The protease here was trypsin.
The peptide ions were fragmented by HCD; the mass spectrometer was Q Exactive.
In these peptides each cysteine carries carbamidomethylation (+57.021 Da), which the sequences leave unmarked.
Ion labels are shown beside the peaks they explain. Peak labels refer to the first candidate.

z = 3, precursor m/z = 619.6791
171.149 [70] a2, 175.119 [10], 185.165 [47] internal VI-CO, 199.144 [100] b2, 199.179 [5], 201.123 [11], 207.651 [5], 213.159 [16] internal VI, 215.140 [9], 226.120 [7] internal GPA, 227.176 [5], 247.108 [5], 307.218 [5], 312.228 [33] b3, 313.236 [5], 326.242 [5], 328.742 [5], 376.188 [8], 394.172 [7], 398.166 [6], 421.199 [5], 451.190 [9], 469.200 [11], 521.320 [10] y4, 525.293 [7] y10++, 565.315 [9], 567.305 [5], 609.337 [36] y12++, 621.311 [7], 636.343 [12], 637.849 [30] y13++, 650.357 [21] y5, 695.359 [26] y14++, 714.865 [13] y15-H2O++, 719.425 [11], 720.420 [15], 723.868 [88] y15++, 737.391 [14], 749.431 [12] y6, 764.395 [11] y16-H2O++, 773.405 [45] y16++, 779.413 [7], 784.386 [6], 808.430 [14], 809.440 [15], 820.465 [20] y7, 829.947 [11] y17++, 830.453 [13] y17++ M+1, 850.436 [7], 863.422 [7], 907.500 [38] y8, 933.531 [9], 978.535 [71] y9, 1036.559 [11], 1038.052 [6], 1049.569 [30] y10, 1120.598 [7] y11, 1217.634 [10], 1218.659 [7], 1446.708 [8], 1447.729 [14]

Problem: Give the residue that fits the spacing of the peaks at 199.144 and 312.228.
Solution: Gap of 113.084 observed, consistent with residue mass 113.084 for leucine or isoleucine (L/I).

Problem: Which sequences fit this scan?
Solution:
1. VVIVGN[Deamidated]GPAAASAVEAFRK (prob. 0.99)

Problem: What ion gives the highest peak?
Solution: The peak at m/z 199.144 is assigned to b2, which represents the first 2 residues (VV), charge 1+.